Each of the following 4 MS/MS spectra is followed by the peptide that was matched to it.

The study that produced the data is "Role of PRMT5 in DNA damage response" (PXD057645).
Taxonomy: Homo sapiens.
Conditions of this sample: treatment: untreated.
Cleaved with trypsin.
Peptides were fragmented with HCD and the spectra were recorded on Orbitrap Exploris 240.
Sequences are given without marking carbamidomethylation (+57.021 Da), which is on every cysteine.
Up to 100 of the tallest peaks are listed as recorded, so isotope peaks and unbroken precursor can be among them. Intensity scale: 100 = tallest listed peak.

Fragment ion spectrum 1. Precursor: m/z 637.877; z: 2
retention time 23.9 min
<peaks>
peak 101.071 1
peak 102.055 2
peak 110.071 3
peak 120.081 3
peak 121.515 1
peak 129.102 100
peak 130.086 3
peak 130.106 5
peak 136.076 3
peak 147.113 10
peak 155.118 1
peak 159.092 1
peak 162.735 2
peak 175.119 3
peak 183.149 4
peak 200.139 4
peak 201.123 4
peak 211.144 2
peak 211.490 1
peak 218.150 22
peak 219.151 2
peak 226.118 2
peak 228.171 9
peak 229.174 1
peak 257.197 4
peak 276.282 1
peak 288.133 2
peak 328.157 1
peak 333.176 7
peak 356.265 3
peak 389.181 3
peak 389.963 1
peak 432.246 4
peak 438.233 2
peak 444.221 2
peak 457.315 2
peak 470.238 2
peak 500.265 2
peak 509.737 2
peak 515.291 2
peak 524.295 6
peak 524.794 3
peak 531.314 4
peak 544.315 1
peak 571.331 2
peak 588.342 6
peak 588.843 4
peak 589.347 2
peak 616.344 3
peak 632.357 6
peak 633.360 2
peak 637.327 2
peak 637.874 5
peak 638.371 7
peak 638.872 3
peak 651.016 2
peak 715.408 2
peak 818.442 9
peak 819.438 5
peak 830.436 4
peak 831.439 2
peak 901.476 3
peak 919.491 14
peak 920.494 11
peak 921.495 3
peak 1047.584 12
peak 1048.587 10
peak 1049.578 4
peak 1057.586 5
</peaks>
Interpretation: VKKTWTVVDAK (very high)
Modifications: none
Molecular formula: C59H99N15O16
Monoisotopic mass: 1273.7394 Da
Residues whose order the peaks leave open: none
Fragment assignments: 147.113 (y1 +K) | 218.150 (y2 +A) | 333.176 (y3 +D) | 432.246 (y4 +V) | 531.314 (y5 +V) | 632.357 (y6 +T) | 818.442 (y7 +W) | 919.491 (y8 +T) | 1047.584 (y9 +K) | 524.295 (y9^2+) | 588.342 (y10^2+ +K) | 228.171 (b2 +VK) | 356.265 (b3 +K) | 457.315 (b4 +T) | 129.102 (y1-H2O) | 130.086 (y1-NH3) | 200.139 (y2-H2O) | 201.123 (y2-NH3) | 901.476 (y8-H2O) | 515.291 (y9-H2O^2+) | 211.144 (b2-NH3) | 637.874 (precursor^2+) | 257.197 (internal KK) | 288.133 (internal TW) | 389.181 (internal TWT) | 159.092 (imm W) | 130.106 (y1-H2O isotope) | 219.151 (y2 isotope) | 229.174 (b2 isotope) | 524.794 (y9^2+ isotope) | 588.843 (y10^2+ isotope) | 589.347 (y10^2+ 2nd isotope) | 633.360 (y6 isotope) | 638.371 (precursor^2+ isotope) | 638.872 (precursor^2+ 2nd isotope) | 819.438 (y7 isotope) | 920.494 (y8 isotope) | 921.495 (y8 2nd isotope) | 1048.587 (y9 isotope)

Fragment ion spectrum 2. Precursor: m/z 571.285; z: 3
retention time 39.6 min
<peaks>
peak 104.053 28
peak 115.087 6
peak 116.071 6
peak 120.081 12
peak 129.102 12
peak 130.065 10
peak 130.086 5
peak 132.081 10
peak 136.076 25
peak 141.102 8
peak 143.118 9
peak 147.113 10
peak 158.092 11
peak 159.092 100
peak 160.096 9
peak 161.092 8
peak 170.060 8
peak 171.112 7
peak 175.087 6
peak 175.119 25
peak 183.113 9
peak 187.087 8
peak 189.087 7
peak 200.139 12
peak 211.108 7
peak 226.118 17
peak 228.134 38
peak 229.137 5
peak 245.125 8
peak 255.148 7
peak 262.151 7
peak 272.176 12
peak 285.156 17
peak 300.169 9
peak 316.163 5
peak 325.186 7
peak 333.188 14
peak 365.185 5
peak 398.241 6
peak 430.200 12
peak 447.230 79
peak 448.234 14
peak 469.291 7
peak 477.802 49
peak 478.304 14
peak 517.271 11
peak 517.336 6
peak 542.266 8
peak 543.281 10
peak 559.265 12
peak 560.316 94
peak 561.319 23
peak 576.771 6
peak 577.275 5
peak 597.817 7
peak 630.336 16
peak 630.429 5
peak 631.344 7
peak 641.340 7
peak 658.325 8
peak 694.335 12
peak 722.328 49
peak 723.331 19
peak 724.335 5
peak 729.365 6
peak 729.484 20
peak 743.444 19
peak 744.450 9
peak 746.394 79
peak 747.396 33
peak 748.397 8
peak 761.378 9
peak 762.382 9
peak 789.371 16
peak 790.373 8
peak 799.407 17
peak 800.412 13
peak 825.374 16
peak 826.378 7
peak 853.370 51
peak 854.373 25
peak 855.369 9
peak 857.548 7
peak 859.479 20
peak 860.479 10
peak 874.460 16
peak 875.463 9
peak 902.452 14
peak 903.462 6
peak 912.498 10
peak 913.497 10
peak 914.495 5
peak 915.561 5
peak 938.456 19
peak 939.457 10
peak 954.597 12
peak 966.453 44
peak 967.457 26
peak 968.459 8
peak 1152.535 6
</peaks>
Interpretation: RPM(ox)SAYMLWLNASR (very high)
Modifications: oxidation on M3
Molecular formula: C75H118N22O20S2
Monoisotopic mass: 1710.8334 Da
Residues whose order the peaks leave open: R1-A5
Fragment assignments: 175.119 (y1 +R) | 262.151 (y2 +S) | 333.188 (y3 +A) | 447.230 (y4 +N) | 560.316 (y5 +L) | 746.394 (y6 +W) | 859.479 (y7 +L) | 559.265 (b5) | 722.328 (b6 +Y) | 853.370 (b7 +M) | 966.453 (b8 +L) | 1152.535 (b9 +W) | 576.771 (b9^2+) | 158.092 (y1-NH3) | 245.125 (y2-NH3) | 316.163 (y3-NH3) | 430.200 (y4-NH3) | 729.365 (y6-NH3) | 365.185 (y6-NH3^2+) | 789.371 (b7-CH4SO) | 902.452 (b8-CH4SO) | 694.335 (a6) | 825.374 (a7) | 938.456 (a8) | 200.139 (internal LN-CO) | 228.134 (internal LN) | 272.176 (internal LW-CO) | 300.169 (internal LW) | 104.053 (imm M) | 136.076 (imm Y) | 159.092 (imm W) | 160.096 (imm W isotope) | 229.137 (internal LN isotope) | 448.234 (y4 isotope) | 561.319 (y5 isotope) | 577.275 (b9^2+ isotope) | 723.331 (b6 isotope) | 724.335 (b6 2nd isotope) | 747.396 (y6 isotope) | 748.397 (y6 2nd isotope) | 790.373 (b7-CH4SO isotope) | 826.378 (a7 isotope) | 854.373 (b7 isotope) | 855.369 (b7 2nd isotope) | 860.479 (y7 isotope) | 903.462 (b8-CH4SO isotope) | 939.457 (a8 isotope) | 967.457 (b8 isotope) | 968.459 (b8 2nd isotope)

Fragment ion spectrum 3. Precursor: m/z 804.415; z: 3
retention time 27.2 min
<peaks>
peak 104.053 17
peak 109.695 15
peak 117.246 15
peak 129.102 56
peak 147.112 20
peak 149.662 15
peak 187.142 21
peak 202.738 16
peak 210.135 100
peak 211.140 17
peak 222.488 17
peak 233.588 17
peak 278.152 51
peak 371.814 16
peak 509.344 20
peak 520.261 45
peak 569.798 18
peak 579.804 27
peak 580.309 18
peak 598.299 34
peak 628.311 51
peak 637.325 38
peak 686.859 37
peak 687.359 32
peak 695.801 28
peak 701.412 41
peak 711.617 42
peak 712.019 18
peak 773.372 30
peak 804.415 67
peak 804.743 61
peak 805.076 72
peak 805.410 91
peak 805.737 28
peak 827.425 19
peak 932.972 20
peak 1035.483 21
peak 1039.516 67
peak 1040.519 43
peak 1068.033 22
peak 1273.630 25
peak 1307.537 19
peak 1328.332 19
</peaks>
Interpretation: TIKRTDEEGKDVPDHAVLEMK (high)
Modifications: none
Molecular formula: C102H171N29O36S
Monoisotopic mass: 2410.2162 Da
Residues whose order the peaks leave open: T1-K10, P13-E19
Fragment assignments: 147.112 (y1 +K) | 278.152 (y2 +M) | 1039.516 (y9) | 520.261 (y9^2+) | 569.798 (y10^2+ +V) | 579.804 (b10^2+) | 1273.630 (b11 +D) | 637.325 (b11^2+) | 686.859 (b12^2+ +V) | 129.102 (y1-H2O) | 827.425 (b7-NH3) | 628.311 (b11-H2O^2+) | 187.142 (a2) | 104.053 (imm M) | 580.309 (b10^2+ isotope) | 687.359 (b12^2+ isotope) | 1040.519 (y9 isotope)

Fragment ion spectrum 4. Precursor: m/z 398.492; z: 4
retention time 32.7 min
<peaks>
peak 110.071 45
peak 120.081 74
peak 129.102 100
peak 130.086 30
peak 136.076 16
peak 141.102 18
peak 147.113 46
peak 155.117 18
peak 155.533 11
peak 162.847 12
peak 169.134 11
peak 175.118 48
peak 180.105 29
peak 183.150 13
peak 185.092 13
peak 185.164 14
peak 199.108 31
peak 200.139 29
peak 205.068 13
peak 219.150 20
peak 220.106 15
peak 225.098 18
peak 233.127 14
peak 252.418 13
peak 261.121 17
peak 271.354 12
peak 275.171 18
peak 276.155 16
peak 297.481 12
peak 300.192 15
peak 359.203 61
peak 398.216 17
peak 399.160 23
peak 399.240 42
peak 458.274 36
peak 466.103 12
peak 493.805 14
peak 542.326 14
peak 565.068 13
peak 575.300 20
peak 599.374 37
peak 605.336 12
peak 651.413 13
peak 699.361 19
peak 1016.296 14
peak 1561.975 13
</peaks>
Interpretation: HSPKKPVIVFVPSR (high)
Modifications: none
Molecular formula: C75H123N21O17
Monoisotopic mass: 1589.9406 Da
Residues whose order the peaks leave open: H1-S2, P3-V9, P12-S13
Fragment assignments: 175.118 (y1 +R) | 359.203 (y3 +PS) | 180.105 (y3^2+) | 458.274 (y4 +V) | 605.336 (y5 +F) | 225.098 (b2 +HS) | 493.805 (b9^2+) | 110.071 (imm H) | 120.081 (imm F)